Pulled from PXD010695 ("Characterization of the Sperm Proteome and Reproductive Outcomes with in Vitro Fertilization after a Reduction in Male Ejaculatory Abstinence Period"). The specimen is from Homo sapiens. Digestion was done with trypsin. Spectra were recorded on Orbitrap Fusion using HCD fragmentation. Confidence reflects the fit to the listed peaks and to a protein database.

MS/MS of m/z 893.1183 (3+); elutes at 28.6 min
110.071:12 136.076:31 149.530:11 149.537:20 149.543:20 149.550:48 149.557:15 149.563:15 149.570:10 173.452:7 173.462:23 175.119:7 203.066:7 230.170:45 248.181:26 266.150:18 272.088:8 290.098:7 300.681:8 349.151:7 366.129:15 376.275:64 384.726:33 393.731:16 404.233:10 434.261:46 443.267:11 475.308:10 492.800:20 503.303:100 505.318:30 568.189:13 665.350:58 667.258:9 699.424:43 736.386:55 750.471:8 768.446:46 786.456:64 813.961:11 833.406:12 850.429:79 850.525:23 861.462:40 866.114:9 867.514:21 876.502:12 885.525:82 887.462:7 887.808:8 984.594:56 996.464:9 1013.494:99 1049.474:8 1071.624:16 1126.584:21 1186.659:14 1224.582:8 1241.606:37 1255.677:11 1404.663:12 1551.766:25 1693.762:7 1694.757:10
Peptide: (+229.16)-SSVPVSVVSDSYDIYNAC(+57.02)EK(+229.16)
Certainty: 99%
Molecular formula: C111[13C]8H187N25[15N]2O40S
Monoisotopic mass: 2676.3358 Da
Explained intensity: 69%
Backbone bonds with an ion: 17 of 19
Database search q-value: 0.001
Protein: Nicotinamide phosphoribosyltransferase (NAMPT, P43490)
Location: 270-289
Species: Homo sapiens
Residues whose order the peaks leave open: S1-S2, P4-V5
Peak assignments:
376.275	y1
505.318	y2
665.350	y3
736.386	y4
850.429	y5
1013.494	y6
1126.584	y7
1241.606	y8
1404.663	y9
1693.762	y12
404.233	b2
503.303	b3
699.424	b5
786.456	b6
885.525	b7
984.594	b8
1071.624	b9
1186.659	b10
1551.766	b13
833.406	y5-NH3
996.464	y6-NH3
1224.582	y8-NH3
768.446	b6-H2O
867.514	b7-H2O
1255.677	b11-H2O
475.308	a3
203.066	internal SD
272.088	internal SDS-H2O
290.098	internal SDS
349.151	internal YNA
366.129	internal DSY
136.076	immonium Y
230.170	cleaved tag
1694.757	y12 M+1